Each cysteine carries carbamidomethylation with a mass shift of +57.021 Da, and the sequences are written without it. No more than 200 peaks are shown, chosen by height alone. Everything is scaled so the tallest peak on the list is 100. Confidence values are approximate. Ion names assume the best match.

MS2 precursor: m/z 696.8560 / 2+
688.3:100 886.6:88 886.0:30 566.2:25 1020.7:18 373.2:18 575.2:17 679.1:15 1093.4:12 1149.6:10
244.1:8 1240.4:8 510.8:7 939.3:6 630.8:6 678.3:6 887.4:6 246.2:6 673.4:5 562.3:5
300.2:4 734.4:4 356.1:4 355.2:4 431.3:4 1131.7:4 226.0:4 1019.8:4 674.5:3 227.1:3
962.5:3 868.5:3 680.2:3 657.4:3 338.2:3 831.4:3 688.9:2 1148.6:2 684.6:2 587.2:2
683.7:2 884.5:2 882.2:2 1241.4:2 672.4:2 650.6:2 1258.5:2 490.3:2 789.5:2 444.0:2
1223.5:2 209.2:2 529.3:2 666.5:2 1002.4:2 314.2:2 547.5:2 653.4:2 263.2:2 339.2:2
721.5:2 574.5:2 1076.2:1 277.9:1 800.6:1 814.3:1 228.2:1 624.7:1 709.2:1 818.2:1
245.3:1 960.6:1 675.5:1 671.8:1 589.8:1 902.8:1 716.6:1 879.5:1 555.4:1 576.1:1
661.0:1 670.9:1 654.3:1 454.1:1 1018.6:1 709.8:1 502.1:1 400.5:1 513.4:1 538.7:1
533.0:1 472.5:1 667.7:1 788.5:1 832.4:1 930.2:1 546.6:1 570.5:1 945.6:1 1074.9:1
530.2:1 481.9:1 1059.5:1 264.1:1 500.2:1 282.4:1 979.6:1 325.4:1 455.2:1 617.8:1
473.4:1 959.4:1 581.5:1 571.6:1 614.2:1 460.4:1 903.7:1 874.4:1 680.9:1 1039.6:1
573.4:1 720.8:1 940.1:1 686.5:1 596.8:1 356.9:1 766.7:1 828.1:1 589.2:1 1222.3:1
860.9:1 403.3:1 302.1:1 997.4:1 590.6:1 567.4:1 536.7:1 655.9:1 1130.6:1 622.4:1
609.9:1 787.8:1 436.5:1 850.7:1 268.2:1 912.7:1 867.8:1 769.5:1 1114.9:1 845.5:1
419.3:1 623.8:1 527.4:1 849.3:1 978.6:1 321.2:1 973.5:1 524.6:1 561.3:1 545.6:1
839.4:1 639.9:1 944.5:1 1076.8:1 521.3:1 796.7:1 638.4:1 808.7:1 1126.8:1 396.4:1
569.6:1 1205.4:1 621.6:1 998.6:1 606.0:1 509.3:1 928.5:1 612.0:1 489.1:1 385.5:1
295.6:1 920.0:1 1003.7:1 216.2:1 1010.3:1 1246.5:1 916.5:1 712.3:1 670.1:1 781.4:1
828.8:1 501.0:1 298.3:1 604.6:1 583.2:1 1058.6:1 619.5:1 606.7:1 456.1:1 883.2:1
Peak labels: 300.2 is y2; 431.3 is y3; 562.3 is y4; 886.6 is y7; 1020.7 is y8; 510.8 is y8++; 1149.6 is y9; 575.2 is y9++; 244.1 is b2; 373.2 is b3; 831.4 is b7; 962.5 is b8; 1093.4 is b9; 673.4 is y5-NH3; 868.5 is y7-H2O; 1131.7 is y9-H2O; 566.2 is y9-H2O++; 226.0 is b2-H2O; 355.2 is b3-H2O; 356.1 is b3-NH3; 587.2 is b5-NH3; 688.3 is p-H2O++; 356.9 is b3-NH3 iso1; 832.4 is b7 iso1; 887.4 is y7 iso1
Rank 1: NEEK(+6.02)PVQMMFK(+6.02) (confidence 0.99)
Modifications: a heavy SILAC label on K4 and a heavy SILAC label on K11
Calculated mass: 1391.6980 Da
Precursor mass error: -0.4 ppm
Share of listed intensity explained: 59%
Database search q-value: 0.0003
Measured neutral mass: 1391.697 Da

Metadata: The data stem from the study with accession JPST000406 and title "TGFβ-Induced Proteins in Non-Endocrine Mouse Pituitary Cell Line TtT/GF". Organism of origin: Mus musculus. Sample details: strain: TtT/GF; material: cultured cells; silac mix: vehicle (light) and SB431542 TGFβ receptor I inhibitor (heavy); fraction: fraction 9. Digest: trypsin. The spectra were recorded on LTQ Orbitrap. Fragment tolerance: 0.5 m/z.